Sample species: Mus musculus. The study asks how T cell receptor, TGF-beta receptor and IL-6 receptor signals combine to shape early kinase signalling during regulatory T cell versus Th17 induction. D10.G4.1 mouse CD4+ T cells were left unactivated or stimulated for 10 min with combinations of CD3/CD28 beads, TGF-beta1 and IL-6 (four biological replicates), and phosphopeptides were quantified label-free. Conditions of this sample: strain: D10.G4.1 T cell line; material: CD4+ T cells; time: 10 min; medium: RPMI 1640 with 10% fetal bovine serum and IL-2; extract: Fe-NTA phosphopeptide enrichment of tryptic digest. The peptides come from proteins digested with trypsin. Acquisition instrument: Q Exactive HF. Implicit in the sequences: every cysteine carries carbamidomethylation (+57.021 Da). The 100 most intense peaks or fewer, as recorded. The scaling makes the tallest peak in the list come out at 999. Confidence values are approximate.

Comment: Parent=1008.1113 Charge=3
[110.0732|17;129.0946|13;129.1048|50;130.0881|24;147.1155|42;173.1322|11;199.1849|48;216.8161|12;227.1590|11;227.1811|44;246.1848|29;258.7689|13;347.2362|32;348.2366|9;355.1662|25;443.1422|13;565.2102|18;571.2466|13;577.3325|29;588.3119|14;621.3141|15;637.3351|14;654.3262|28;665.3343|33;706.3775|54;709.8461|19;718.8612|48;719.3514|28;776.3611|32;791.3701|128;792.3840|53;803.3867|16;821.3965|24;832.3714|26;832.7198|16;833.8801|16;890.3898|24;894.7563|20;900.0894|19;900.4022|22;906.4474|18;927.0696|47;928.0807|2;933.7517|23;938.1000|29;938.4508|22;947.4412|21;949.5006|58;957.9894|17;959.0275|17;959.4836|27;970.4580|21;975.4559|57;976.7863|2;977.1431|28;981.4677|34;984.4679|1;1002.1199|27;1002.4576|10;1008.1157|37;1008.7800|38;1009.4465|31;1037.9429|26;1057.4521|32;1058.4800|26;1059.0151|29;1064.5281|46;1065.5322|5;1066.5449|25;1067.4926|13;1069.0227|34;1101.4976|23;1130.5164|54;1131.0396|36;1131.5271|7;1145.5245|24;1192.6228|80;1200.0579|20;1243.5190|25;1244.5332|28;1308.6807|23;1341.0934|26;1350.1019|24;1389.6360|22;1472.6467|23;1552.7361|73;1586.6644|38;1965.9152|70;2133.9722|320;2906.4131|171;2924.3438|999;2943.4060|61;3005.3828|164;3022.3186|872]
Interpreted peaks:
y1 +K	147.1155
y2 +V	246.1848
y3 +T	347.2362
y5 +TE	577.3325
y6 +E	706.3775
y7 +D	821.3965
y8 +K	949.5006
y9 +D	1064.5281
y10 +K	1192.6228
y11 2+ +D	654.3262
y12 2+ +E	718.8612
y13 2+ +D	776.3611
y14 2+ +D	833.8801
y17 +GEI	1965.9152
y19 +PA	2133.9722
y19 2+	1067.4926
b2 +IL	227.1811
b6	665.3343
b10	1057.4521
b12 +GE	1243.5190
b15 +IDD	1586.6644
b20 2+	1101.4976
y1-H2O	129.1048
y1-NH3	130.0881
y7-H2O	803.3867
y10-NH3 2+	588.3119
y12-H2O 2+	709.8461
y19-H2O 2+	1058.4800
y21-H3PO4 2+	1130.5164
b8-H3PO4	791.3701
b10-H3PO4	959.4836
b12-H3PO4	1145.5245
b26-H3PO4 2+	1389.6360
a2	199.1849
a6	637.3351
parent-H3PO4 3+	975.4559
parent-H2O 3+	1002.1199
parent 3+	1008.1157
PAGE internal	355.1662
immonium H	110.0732
y3 iso1	348.2366
parent-H2O 3+ iso1	1002.4576
y9 iso1	1065.5322
b12 iso1	1244.5332
Likeliest peptide: ILEGDHGS(ph)PAGEIDDEDKDKDETETVK
ID confidence: firm, 99%
Molecular formula: C121H193N32O56P
Calculated monoisotopic mass: 3021.2976 Da
Precursor error: +4.8 ppm
Intensity explained: 35%
Backbone bonds with an ion: 18 of 26
Species: Mus musculus
Measured neutral mass: 3021.312 Da
Order taken from the database: E3-H6, G7-S8, P9-A10, G11-E12, T23-E24